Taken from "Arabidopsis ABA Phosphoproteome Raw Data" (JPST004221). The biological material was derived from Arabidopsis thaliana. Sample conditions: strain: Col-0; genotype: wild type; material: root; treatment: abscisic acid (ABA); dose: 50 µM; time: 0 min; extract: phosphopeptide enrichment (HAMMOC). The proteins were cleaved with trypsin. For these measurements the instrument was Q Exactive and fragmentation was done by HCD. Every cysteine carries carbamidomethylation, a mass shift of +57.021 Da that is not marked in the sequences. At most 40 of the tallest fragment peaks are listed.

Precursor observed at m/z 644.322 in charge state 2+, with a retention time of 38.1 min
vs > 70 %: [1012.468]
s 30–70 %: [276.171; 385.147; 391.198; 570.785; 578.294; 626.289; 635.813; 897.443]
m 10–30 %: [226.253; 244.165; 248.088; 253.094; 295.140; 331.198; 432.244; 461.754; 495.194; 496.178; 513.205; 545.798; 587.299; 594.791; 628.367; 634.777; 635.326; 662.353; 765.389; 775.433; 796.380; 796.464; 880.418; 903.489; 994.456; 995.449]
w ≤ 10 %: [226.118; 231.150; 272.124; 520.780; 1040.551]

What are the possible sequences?
1) FKDTGLLQHDN	99%

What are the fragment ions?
{"y_2": 248.088, "HD internal": 253.094, "b_2": 276.171, "y_3": 385.147, "b_3": 391.198, "y_4-H2O": 495.194, "y_4-NH3": 496.178, "y_4": 513.205, "b_9^2": 520.780, "y_10^2": 570.785, "b_10^2": 578.294, "y_5": 626.289, "b_6": 662.353, "b_7": 775.433, "y_8-NH3": 880.418, "y_8": 897.443, "b_8": 903.489, "y_9-H2O": 994.456, "y_9-NH3": 995.449, "y_9": 1012.468, "b_9": 1040.551}